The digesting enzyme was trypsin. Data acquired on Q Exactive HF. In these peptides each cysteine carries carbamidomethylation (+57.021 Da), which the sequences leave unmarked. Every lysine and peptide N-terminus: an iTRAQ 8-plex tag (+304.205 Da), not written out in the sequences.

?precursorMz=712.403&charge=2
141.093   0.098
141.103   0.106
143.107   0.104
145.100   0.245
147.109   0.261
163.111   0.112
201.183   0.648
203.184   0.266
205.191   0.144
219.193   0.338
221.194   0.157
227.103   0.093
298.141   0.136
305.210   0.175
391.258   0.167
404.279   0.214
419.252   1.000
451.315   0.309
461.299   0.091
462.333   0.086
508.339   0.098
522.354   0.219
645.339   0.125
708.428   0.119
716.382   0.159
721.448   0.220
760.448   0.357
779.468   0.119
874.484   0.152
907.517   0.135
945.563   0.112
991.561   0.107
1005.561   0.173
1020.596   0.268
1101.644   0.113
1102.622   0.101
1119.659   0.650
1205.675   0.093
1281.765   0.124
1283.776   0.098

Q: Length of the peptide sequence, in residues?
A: Peptide length = 7 residues.

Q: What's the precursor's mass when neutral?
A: Subtract 1.00728 from the m/z and multiply the result by 2: 1422.791 Da.

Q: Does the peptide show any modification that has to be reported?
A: Negative.

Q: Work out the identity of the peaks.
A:
451.315: y_1 +K
522.354: y_2 +A
708.428: y_3 +W
779.468: y_4 +A
1005.561: y_6 +PE
419.252: b_1 +N
716.382: b_4 +PEA
391.258: a_1
305.210: tag ion

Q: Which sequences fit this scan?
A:
  NPEAWAK 0.90

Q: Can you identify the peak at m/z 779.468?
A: The peak at m/z 779.468 comes from y_4, that is, the last 4 residues (AWAK), charge 1+.

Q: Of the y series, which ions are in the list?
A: y1, y2, y3, y4 and y6.